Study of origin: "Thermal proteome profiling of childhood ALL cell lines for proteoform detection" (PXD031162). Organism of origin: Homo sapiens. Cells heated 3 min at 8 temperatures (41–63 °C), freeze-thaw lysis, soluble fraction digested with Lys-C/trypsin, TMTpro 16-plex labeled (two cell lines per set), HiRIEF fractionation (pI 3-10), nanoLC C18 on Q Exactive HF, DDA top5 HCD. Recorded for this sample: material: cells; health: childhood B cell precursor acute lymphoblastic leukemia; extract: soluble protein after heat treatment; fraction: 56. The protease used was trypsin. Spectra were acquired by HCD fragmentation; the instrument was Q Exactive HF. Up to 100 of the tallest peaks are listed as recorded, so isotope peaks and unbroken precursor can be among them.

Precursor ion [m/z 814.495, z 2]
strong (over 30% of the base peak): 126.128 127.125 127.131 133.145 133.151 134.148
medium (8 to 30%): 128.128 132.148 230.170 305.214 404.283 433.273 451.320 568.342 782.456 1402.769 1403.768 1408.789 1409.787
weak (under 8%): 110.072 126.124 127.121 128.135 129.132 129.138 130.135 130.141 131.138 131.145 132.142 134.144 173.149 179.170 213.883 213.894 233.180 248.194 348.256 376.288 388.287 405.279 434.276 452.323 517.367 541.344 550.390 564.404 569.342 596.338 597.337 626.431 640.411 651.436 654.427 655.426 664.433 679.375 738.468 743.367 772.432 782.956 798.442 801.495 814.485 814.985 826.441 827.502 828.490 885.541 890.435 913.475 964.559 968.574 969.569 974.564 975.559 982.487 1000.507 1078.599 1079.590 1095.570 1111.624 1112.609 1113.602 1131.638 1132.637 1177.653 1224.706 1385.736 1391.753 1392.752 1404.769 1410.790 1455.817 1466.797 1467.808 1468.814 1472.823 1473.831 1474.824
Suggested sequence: [+304.2071]-VLHFYNVK[+304.2071]
Confidence: 99%
Mods: a TMTpro tag on the N-terminus and a TMTpro tag on K8
Formula: C66[13C]14H124N14[15N]4O17
Calculated mass: 1626.9743 Da
Share of listed intensity explained: 71%
Protein match: Protein transport protein Sec24C (SEC24C, P53992)
Position in protein: 555-562
Taxon: Homo sapiens
Observed mass: 1626.975 Da
Order taken from the database: none
Labelled peaks:
ion	m/z
reporter	127.125
reporter	134.148
reporter	126.128
reporter	133.151
reporter	133.145
reporter	127.131
reporter	128.128
y1+	451.320
reporter	132.148
b1+	404.283
intact tag	305.214
b2+	517.367
b3+	654.427
a1+	376.288
reporter	129.132
y4+	827.502
reporter	128.135
b4+	801.495
y5+	974.564
reporter	132.142
y3+	664.433
y2+	550.390
reporter	131.138
a3+	626.431
reporter	130.135
y7+	1224.706
y6+	1111.624
b6+	1078.599
y1+ M+1	452.323
reporter	130.141
reporter	127.121
reporter	131.145
b5+	964.559
b3+ M+1	655.426
reporter	129.138
reporter	134.144
y5+ M+1	975.559
immonium H	110.072
reporter	126.124
Likely also present: [+304.2071]-QYM[+15.9949]FSSLK[+304.2071] (2+, m/z 814.45): y2+ 564.404, b2+ 596.338, y3+ 651.436, y4+ 738.468, y5+ 885.541, b4+ 890.435